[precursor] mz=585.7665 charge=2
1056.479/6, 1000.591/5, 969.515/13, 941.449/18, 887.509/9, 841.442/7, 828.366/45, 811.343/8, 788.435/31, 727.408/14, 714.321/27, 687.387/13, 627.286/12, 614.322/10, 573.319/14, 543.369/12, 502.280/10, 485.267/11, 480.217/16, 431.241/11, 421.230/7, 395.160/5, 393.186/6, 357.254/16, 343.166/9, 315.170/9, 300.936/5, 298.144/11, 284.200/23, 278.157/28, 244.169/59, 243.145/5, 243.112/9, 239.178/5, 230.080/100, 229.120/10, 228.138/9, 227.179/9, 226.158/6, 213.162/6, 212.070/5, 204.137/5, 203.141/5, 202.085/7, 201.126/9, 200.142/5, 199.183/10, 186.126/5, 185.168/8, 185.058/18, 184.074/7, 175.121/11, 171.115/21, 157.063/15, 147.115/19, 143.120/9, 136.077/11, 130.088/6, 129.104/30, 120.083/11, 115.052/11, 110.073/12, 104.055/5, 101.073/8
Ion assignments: 147.12 [y1] | 278.16 [y2] | 393.19 [y3] | 480.22 [y4] | 627.29 [y5] | 714.32 [y6] | 828.37 [y7] | 941.45 [y8] | 1056.48 [y9] | 230.08 [b2] | 343.17 [b3] | 129.10 [y1-H2O] | 130.09 [y1-NH3] | 811.34 [y7-NH3] | 212.07 [b2-H2O] | 202.09 [a2] | 315.17 [a3] | 104.06 [immonium M] | 120.08 [immonium F]
First choice: NN(+0.98)INSFSDMK (0.80) or N(+0.98)NINSFSDMK (0.15)

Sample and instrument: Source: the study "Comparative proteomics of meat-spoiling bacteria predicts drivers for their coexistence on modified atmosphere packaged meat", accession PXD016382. Conditions of this sample: material: bacterial cells; medium: meat simulation medium; time: exponential growth phase. The sample was digested using trypsin. Acquisition details: instrument Q Exactive HF-X, fragmentation HCD.